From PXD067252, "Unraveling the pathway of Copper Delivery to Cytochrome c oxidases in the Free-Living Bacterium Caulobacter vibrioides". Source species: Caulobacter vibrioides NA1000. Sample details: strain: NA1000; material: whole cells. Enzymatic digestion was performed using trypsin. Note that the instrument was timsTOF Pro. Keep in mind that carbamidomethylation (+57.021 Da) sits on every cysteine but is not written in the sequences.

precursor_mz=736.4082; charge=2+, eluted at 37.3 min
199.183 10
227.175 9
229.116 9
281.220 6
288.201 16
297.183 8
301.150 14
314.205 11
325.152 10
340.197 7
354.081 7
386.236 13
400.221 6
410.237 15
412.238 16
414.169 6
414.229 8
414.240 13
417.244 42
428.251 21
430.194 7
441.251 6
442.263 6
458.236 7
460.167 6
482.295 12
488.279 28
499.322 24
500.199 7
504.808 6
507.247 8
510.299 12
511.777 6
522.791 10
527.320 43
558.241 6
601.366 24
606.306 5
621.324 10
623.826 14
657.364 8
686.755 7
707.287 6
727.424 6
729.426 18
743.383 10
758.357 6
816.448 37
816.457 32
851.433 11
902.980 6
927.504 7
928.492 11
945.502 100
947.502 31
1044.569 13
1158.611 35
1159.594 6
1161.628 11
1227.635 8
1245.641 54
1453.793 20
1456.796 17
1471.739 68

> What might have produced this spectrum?
LISNVESQLAEIR
Confidence in the match: 0.99
Runners-up: none close

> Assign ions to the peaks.
mz,ion
288.201,y2
417.244,y3
488.279,y4
601.366,y5
729.426,y6
816.457,y7
945.502,y8
1044.569,y9
522.791,y9++
1158.611,y10
1245.641,y11
227.175,b2
314.205,b3
428.251,b4
527.320,b5
743.383,b7
400.221,y3-NH3
927.504,y8-H2O
1227.635,y11-H2O
410.237,b4-H2O
510.299,b5-NH3
199.183,a2
499.322,a5
229.116,VE internal
301.150,SNV internal
430.194,SNVE internal

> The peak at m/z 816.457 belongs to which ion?
Peak at m/z 816.457, assigned y7: the last 7 residues (SQLAEIR), charge 1+.